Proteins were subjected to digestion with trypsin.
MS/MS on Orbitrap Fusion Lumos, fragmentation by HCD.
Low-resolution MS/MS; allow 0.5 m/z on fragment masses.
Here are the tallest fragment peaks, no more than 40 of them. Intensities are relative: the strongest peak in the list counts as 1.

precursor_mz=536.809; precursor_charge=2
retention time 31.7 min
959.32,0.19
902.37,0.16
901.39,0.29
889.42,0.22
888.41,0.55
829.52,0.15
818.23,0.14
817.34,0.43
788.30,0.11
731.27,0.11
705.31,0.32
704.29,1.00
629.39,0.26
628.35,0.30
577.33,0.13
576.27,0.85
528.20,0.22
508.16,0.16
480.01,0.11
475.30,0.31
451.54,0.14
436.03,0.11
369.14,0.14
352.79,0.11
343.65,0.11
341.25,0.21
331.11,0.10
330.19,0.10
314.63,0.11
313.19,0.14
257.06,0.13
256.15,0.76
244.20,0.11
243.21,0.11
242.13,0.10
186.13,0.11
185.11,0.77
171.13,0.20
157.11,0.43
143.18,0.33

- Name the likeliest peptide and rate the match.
  LAALQTSVNR (99%)

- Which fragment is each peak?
  y6 704.29; y5 576.27; b2 185.11; b3 256.15; y8 888.41; y7 817.34; a2 157.11; y6 13C 705.31; y4 475.30; y8 13C 889.42; a4 341.25; y9 959.32; y7 13C 818.23; b4 369.14; y5 13C 577.33; y6++ 352.79

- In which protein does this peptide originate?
  Fibulin-7 (A0A481DUG5), residues 183 to 192; number of other genes with the same peptide: 4.

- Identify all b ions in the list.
  b2, b3 and b4.